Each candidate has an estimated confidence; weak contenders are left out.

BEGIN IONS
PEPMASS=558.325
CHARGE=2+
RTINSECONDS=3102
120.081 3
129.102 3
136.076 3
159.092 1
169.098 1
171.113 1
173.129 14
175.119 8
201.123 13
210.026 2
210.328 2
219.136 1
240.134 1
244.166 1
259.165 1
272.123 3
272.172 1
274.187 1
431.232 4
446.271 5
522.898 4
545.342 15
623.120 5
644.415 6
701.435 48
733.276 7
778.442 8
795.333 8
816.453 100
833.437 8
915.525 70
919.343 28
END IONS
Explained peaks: a2 at 173.13 | y1 at 175.12 | b2 at 201.12 | internal VDG at 272.12 | y4 at 446.27 | y5 at 545.34 | y6 at 644.42 | y7 at 701.44 | y8 at 816.45 | y9 at 915.53
Call: SLVDGVVSLAR
Assignment confidence: almost certain, 99%
Share of listed intensity explained: 74%; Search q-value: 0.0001; Observed mass: 1114.635 Da; Stretches of unproven order: S1-L2, S8-A10

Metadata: Species of origin: Chlamydomonas reinhardtii. Cells disrupted with glass beads; membrane-enriched pellet solubilized in SDS/Laemmli, stacked in NuPAGE gel, in-gel trypsin digestion; nanoLC-MS/MS on a C18 column with 120-min gradient, Q Exactive HF, label-free. The sample: material: cells, membrane-enriched pellet; treatment: control (UV-B blocked); time: 16 h; medium: High Salt Medium. Protease used: trypsin. MS/MS acquired on Q Exactive HF.